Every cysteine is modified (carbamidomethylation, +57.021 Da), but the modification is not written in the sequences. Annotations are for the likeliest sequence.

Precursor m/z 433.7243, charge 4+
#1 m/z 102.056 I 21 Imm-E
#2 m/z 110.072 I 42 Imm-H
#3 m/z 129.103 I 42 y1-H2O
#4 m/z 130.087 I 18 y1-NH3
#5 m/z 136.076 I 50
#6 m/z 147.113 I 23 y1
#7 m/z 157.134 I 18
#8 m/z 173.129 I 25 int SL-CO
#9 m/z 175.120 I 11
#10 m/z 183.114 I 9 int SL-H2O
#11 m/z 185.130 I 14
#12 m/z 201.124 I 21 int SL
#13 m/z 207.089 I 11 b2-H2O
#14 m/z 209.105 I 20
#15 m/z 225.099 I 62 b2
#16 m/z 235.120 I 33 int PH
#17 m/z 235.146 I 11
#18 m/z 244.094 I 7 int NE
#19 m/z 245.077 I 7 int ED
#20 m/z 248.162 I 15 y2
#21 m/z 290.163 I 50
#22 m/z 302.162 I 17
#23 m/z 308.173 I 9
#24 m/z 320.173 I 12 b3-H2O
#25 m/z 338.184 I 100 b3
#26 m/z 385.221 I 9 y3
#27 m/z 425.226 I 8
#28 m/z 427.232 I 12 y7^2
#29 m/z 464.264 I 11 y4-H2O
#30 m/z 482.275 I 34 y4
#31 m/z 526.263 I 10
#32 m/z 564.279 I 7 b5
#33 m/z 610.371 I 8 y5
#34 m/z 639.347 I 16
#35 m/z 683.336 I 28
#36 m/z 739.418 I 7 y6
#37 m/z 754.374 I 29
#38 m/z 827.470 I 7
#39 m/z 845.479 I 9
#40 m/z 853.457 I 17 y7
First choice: HSLPEDSINEKPHTK (very strong)
Modified residues: none
Formula: C74H118N22O26
Calculated mass: 1730.8588 Da
Precursor mass error: +5.4 ppm
Explained intensity: 64%
Bonds covered: 10 of 14
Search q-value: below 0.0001
From protein: Protein-serine/threonine kinase (PDK2, A0A1D8PTU9)
Protein positions: 115-129
Neutral mass: 1730.868 Da
Residues the ladder does not order: H1-S2, P4-E5, D6-I8

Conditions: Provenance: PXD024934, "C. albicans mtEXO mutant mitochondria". Sample organism: Candida albicans. Sample conditions: material: isolated mitochondria; extract: FASP trypsin digest. For digestion, trypsin was used. Instrument = LTQ Orbitrap Elite; fragmentation = HCD.